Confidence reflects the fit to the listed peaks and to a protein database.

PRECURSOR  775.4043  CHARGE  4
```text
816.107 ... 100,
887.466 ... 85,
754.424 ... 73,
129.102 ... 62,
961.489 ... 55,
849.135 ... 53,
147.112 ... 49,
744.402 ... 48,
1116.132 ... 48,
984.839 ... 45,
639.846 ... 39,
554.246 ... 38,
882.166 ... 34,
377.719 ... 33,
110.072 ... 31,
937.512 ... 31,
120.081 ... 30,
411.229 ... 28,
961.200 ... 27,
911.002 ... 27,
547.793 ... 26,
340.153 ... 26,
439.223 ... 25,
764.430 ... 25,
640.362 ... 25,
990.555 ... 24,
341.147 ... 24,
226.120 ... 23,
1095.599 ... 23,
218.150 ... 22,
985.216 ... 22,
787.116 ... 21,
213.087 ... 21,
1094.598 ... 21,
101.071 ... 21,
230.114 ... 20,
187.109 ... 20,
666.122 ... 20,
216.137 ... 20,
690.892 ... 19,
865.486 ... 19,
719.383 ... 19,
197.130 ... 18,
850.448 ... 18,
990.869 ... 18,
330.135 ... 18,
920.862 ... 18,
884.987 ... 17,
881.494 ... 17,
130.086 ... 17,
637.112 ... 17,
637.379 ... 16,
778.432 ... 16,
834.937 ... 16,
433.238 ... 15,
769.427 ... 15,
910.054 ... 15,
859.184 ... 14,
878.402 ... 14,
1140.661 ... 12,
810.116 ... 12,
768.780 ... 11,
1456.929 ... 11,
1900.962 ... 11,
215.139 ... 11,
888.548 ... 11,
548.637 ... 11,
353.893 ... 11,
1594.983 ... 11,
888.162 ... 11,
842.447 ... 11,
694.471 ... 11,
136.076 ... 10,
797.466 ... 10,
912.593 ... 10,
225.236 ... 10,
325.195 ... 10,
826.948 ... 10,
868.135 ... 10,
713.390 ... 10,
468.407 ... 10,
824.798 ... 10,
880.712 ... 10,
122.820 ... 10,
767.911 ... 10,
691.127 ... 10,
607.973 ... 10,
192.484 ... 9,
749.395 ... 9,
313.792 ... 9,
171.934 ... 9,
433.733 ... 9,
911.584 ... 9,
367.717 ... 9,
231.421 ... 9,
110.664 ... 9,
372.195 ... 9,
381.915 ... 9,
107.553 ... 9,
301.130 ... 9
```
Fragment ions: 816.107 y22³⁺, 887.466 y24³⁺, 129.102 y1-H2O, 849.135 y23³⁺, 147.112 y1, 744.402 y20³⁺, 984.839 b27³⁺, 639.846 y11²⁺, 554.246 b5, 340.153 b3, 439.223 b4, 218.150 y2, 101.071 imm(Q), 719.383 y26⁴⁺, 197.130 a2, 130.086 y1-NH3, 136.076 imm(Y), 749.395 y7-H2O
Plausible peptides:
1) (-17.03)-QIDVDVSKPDLTAALRDVRQQYESVAAK (confidence 0.90)
Formula: C134H220N38O46
Precursor error: -5.3 ppm
Share of listed intensity explained: 33%
Protein's organism: Homo sapiens
Measured neutral mass: 3097.588 Da
Residues the ladder does not order: Q1-I2, S7-K8, P9-D17, V18-A26

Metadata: This sample is of Homo sapiens origin. Acquired with HCD fragmentation.